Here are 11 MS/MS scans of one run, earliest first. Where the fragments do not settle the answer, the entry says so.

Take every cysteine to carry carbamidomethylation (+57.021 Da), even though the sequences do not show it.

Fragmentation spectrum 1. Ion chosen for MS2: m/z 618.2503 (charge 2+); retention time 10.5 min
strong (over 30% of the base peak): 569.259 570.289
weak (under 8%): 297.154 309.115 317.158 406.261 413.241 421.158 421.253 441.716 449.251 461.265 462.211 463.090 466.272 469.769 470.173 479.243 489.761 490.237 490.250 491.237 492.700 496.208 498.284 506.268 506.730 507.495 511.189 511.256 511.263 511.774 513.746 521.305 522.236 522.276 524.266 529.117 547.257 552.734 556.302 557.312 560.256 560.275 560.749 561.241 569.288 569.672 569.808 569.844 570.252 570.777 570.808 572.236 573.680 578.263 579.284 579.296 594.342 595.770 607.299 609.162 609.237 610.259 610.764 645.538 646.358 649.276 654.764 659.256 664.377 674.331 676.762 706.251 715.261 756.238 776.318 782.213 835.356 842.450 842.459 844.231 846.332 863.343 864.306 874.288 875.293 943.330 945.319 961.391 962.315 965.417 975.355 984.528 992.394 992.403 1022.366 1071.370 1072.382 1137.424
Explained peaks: 569.259 is precursor-H3PO4++ | 943.330 is b8-H2O | 776.318 is b7-H3PO4 | 609.237 is precursor-H2O++ | 547.257 is b5 | 496.208 is b9-H3PO4++ | 863.343 is b8-H3PO4 | 1022.366 is y8 | 875.293 is y7 | 1072.382 is b9-H2O iso1 | 522.236 is y4 | 490.237 is b4 | 874.288 is b7 | 1071.370 is b9-H2O
Likeliest peptide: RGFEGS(ph)CSQK
Match confidence: probable, 95%

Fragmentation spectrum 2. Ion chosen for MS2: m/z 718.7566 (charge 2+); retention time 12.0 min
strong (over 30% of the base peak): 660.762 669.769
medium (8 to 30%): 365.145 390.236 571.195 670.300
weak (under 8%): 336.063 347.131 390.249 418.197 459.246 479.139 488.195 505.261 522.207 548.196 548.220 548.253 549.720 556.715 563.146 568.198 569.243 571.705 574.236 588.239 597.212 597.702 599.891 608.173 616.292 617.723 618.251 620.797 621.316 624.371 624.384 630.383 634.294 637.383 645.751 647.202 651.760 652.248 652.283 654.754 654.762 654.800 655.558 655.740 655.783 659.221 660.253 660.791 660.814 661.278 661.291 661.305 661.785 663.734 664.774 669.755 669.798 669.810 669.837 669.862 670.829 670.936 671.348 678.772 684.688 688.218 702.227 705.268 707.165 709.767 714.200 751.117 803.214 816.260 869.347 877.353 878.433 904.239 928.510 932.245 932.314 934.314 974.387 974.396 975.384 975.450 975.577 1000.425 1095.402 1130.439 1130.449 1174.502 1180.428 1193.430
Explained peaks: 669.769 is precursor-H3PO4++ | 571.195 is y8++ | 365.145 is b4-H3PO4 | 390.236 is y3 | 522.207 is y8-H3PO4++ | 505.261 is y4 | 616.292 is y5-H2O | 488.195 is int EDKD | 974.387 is y7 | 803.214 is b6 | 1130.439 is y9-H3PO4 | 932.245 is b7
Likeliest peptide: (pyro)-QPSS(ph)PY(ph)EDKDK
Match confidence: confident, 99%

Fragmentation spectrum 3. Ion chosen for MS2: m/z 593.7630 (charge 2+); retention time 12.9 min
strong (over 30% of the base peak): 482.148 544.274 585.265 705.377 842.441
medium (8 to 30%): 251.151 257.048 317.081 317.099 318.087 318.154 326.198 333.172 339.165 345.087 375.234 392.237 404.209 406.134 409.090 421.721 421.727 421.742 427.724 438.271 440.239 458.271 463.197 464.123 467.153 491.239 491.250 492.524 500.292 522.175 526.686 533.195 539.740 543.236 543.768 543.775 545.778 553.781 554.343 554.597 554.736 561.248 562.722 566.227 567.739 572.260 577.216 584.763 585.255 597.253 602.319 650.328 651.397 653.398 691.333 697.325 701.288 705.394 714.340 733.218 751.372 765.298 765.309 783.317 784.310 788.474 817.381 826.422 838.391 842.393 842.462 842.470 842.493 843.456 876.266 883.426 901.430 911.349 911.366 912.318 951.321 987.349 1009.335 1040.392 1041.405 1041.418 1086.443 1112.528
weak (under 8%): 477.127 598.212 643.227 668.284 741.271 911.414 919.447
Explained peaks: 705.377 is y7 | 482.148 is b3 | 842.441 is y8 | 404.209 is y4 | 543.236 is y9++ | 345.087 is b2 | 585.255 is precursor-NH3++ | 491.250 is y5 | 584.763 is precursor-H2O++ | 577.216 is b4-H2O | 421.721 is y8++ | 333.172 is y3 | 783.317 is b6 | 911.366 is b8 | 765.298 is b6-H2O | 1040.392 is b9
Likeliest peptide: TY(ph)HLTSAGEK
Match confidence: confident, 99%

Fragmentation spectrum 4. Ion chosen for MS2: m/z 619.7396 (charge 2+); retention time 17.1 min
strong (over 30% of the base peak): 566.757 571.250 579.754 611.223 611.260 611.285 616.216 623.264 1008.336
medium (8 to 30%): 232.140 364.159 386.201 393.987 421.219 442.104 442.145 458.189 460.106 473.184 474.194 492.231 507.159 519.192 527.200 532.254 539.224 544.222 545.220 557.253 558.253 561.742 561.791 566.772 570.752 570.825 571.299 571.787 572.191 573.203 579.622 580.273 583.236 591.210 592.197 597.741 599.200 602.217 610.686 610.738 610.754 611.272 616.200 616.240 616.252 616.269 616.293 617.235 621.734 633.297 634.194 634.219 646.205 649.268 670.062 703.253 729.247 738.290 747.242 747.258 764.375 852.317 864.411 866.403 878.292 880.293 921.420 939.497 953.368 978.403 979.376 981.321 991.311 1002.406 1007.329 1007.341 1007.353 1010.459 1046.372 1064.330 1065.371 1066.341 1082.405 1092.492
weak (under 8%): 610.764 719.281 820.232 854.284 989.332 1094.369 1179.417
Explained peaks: 611.223 is precursor-NH3++ | 616.216 is b4 | 623.264 is y5 | 492.231 is y4 | 610.738 is precursor-H2O++ | 747.258 is b5 | 232.140 is y2 | 570.752 is precursor-H3PO4++ | 878.292 is b6 | 981.321 is y7 | 729.247 is b5-H2O | 1007.341 is b7 | 507.159 is int DMME | 738.290 is y6 | 473.184 is a3 | 989.332 is b7-H2O
Likeliest peptide: RTY(ph)DMMEGR
Match confidence: confident, 98%

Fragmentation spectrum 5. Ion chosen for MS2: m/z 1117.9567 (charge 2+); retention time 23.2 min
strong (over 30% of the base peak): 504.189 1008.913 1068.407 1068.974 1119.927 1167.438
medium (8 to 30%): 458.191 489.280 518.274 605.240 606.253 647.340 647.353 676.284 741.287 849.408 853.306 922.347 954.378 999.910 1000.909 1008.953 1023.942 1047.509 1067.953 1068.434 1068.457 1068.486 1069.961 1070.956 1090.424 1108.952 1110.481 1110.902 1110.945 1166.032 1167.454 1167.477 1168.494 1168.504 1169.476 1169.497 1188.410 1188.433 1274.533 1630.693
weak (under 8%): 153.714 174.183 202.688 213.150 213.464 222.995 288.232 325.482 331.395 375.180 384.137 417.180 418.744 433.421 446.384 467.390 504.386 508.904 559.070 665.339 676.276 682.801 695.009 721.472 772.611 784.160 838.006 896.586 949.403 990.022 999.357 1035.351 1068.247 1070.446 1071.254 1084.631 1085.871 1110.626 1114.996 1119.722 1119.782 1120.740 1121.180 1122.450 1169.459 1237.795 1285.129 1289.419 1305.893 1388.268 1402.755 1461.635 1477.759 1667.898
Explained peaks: 1068.974 is precursor-H3PO4++ | 1008.913 is y20++ | 504.189 is b5 | 489.280 is y4 | 1108.952 is precursor-H2O++ | 647.353 is y6 | 1047.509 is y10 | 1188.410 is b12 | 1090.424 is b12-H3PO4 | 999.910 is y20-H2O++ | 605.240 is b6 | 1630.693 is y16 | 849.408 is y8 | 676.276 is b7 | 1461.635 is y15-H3PO4
Likeliest peptide: MSPMGTASGSNS(ph)PTSDSASVQR
Match confidence: possible, 60%
Lower-ranked matches: MSPMGTASGS(ph)NSPTSDSASVQR - unlikely, 15%; MSPMGTAS(ph)GSNSPTSDSASVQR - unlikely, 15%
Same sequence; the site is what is uncertain.

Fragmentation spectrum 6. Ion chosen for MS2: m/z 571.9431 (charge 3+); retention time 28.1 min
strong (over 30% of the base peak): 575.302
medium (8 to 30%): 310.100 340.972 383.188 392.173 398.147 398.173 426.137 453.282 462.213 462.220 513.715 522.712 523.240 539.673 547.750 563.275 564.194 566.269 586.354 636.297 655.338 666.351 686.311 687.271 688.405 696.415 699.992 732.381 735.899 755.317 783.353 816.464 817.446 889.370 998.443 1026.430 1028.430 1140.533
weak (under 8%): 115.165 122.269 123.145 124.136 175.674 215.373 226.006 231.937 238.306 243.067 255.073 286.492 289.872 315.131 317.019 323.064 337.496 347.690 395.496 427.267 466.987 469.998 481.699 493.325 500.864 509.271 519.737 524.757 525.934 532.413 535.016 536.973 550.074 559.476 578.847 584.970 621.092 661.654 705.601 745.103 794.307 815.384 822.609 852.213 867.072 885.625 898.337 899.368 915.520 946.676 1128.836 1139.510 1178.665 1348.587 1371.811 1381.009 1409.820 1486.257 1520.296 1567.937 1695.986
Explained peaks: 575.302 is y5 | 513.715 is b8++ | 563.275 is y10-NH3++ | 735.899 is y13++ | 392.173 is b6++ | 462.220 is y4 | 453.282 is int LKPN | 1026.430 is b8 | 426.137 is b3-H2O | 783.353 is b6 | 566.269 is precursor-NH3+++ | 1139.510 is b9
Likeliest peptide: Y(ph)SLKPNDQILAEDK
Match confidence: probable, 90%

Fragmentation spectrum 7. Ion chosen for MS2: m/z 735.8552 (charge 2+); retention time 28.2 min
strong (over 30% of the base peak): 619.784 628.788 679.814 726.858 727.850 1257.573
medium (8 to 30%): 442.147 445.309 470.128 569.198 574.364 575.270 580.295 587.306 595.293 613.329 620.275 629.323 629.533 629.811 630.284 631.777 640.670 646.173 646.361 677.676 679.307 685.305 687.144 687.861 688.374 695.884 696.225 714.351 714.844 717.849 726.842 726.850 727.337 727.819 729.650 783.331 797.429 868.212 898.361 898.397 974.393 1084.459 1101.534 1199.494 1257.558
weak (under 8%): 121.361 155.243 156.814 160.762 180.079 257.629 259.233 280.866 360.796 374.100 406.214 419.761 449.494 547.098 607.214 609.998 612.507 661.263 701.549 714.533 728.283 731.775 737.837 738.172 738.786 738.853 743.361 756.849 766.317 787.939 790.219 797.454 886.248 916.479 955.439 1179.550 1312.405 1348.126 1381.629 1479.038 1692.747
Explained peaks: 628.788 is y9++ | 619.784 is y9-H2O++ | 688.374 is y5 | 726.850 is precursor-H2O++ | 569.198 is int PY(ph)EV | 783.331 is b6 | 727.337 is precursor-NH3++ | 679.307 is y10++ | 470.128 is int PY(ph)E | 620.275 is y9-NH3++ | 898.361 is b7 | 916.479 is y7
Likeliest peptide: LTPY(ph)EVDELRR
Match confidence: probable, 90%

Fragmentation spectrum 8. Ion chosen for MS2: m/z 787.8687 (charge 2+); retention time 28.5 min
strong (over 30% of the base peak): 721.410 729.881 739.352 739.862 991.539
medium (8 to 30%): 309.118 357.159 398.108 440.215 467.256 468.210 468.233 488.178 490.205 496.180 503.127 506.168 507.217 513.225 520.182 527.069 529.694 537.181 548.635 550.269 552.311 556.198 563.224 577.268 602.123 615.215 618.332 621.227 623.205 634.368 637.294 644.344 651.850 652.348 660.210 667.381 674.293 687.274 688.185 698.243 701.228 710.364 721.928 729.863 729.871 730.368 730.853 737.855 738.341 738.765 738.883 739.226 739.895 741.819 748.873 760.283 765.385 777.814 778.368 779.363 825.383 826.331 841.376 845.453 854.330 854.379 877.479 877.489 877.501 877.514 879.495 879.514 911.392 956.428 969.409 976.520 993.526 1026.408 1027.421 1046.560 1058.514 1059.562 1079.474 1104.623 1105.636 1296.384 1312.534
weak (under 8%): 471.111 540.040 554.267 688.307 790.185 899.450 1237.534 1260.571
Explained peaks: 721.410 is y7 | 991.539 is y10 | 652.348 is y13-H3PO4++ iso1 | 651.850 is y13-H3PO4++ | 738.883 is precursor-H3PO4++ | 877.501 is y9 | 634.368 is y6 | 779.363 is precursor-NH3++ | 1105.636 is y11 iso1 | 826.331 is a8 | 1104.623 is y11 | 854.330 is b8 | 698.243 is b6 | 1312.534 is b13-NH3 | 471.111 is b4
Likeliest peptide: SSS(ph)ELNGVSTTSVVK
Match confidence: possible, 50%
Lower-ranked matches: S(ph)SSELNGVSTTSVVK - unlikely, 25%; SS(ph)SELNGVSTTSVVK - unlikely, 15%
Same sequence; the site is what is uncertain.

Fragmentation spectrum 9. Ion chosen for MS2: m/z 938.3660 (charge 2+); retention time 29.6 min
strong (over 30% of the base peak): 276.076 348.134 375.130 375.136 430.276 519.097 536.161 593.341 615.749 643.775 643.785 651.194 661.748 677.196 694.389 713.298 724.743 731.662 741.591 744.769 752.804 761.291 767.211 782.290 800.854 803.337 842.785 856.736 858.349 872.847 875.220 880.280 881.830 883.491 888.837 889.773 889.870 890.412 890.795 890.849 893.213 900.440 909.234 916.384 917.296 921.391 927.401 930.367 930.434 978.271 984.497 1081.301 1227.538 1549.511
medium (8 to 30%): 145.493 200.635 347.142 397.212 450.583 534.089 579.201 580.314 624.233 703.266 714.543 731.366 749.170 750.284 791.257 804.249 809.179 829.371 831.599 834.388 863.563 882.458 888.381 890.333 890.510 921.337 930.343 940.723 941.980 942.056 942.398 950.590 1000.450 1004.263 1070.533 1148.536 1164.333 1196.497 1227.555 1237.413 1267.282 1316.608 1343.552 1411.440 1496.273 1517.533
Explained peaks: 893.213 is b6 | 858.349 is y14++ | 800.854 is y13++ | 430.276 is y4 | 593.341 is y5 | 1081.301 is b8 | 694.389 is y6 | 375.130 is b3 | 875.220 is b6-H2O | 347.142 is a3 | 882.458 is y8 | 1164.333 is b9-H2O
Likeliest peptide: CDVCDY(ph)TSTTYVGVR
Match confidence: likely, 80%
Lower-ranked matches: CDVCDYT(ph)STTYVGVR - unlikely, 5%
Same sequence; the site is what is uncertain.

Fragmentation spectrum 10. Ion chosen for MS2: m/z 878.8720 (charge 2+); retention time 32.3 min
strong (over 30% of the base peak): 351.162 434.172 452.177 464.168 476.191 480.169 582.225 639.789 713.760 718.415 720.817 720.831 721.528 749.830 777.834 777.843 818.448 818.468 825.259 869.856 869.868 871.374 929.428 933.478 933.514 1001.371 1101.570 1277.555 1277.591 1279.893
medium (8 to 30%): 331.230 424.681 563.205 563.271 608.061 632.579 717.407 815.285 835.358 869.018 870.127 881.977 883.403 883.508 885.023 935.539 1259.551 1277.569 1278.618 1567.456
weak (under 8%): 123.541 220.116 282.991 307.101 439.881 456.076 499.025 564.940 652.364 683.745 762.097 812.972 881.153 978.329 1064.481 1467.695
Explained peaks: 869.868 is precursor-H2O++ | 480.169 is b5 | 777.843 is y14++ | 452.177 is a5 | 720.817 is y12++ | 818.468 is y8 | 933.478 is y9 | 835.358 is y15++ | 563.205 is b6-H2O | 1277.569 is y11 | 331.230 is y3 | 1259.551 is y11-H2O | 717.407 is y7
Likeliest peptide: SDGGYTY(ph)DTSDLAAIK
Match confidence: probable, 95%
Lower-ranked matches: SDGGYT(ph)YDTSDLAAIK - unlikely, 5%
Same sequence; the site is what is uncertain.

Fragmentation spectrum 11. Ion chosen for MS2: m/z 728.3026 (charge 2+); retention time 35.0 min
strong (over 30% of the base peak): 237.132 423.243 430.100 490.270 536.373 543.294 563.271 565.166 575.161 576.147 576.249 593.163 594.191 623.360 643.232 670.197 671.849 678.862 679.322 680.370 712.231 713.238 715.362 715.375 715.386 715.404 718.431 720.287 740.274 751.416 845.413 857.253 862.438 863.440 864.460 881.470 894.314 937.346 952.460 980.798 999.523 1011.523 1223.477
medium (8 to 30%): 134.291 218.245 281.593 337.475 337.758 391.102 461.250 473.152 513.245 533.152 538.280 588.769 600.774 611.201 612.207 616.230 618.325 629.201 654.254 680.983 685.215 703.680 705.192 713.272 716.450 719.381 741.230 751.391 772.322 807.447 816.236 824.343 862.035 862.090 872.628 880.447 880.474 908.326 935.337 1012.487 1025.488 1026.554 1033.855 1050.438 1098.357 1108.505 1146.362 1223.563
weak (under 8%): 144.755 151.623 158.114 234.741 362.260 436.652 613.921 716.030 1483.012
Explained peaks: 623.360 is y5 | 423.243 is y3 | 563.271 is y9++ | 863.440 is y7-NH3 | 751.416 is y6 | 862.438 is y7-H2O | 576.147 is b4 | 679.322 is precursor-H3PO4++ | 705.192 is b5 | 880.447 is y7 | 1108.505 is y9-NH3 | 816.236 is b6-NH3
Likeliest peptide: Y(ph)SNMEQSLFTR
Match confidence: unlikely, 30%
Lower-ranked matches: YS(ph)NMEQSLFTR - unlikely, 20%; Y(ph)GEYFPGTGDLR isolated at M+1 - unlikely, 10%

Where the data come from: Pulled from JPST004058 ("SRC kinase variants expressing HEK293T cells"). Source species: Homo sapiens. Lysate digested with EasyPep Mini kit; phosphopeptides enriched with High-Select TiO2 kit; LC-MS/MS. Recorded for this sample: strain: HEK293T; material: cell lysate; extract: TiO2 phosphopeptide enrichment. The sample was digested using trypsin.